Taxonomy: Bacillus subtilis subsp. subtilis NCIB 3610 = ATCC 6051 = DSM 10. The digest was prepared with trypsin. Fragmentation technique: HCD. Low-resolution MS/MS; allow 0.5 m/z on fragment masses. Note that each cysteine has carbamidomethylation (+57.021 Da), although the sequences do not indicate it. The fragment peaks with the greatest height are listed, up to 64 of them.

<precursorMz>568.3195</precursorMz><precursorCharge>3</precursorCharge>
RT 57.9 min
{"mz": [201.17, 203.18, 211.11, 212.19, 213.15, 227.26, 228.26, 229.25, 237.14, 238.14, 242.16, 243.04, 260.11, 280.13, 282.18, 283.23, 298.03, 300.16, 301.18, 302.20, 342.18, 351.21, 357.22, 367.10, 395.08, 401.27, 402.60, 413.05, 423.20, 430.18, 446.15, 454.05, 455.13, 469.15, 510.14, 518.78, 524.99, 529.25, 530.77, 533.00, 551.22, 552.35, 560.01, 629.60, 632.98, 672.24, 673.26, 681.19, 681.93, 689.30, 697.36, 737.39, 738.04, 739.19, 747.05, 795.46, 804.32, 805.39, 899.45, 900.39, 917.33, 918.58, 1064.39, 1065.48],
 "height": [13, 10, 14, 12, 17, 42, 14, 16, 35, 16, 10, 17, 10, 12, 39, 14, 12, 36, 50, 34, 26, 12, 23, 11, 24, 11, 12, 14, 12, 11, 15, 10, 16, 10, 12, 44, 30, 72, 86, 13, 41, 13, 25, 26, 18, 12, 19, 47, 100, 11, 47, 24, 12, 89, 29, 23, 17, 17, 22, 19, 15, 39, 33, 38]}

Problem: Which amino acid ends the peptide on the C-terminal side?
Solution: K, that is, lysine.

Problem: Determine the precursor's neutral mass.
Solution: Take the m/z, subtract 1.00728, multiply what remains by 3, and you get 1701.937 Da.

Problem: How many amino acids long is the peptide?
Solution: It has 14 residues.

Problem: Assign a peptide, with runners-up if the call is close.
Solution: LIDPSIFLDDKWIK
Reliability: secure, 99%

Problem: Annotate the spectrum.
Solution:
mz,ion
739.19,y12++
530.77,y13+++
681.19,y11++
227.26,b2
1064.39,y8
629.60,b11++
342.18,b3
795.46,y13++
899.45,b8
632.98,y10++
804.32,y6
446.15,y3
917.33,y7
533.00,y8++
689.30,y5
242.16,y2-H2O
260.11,y2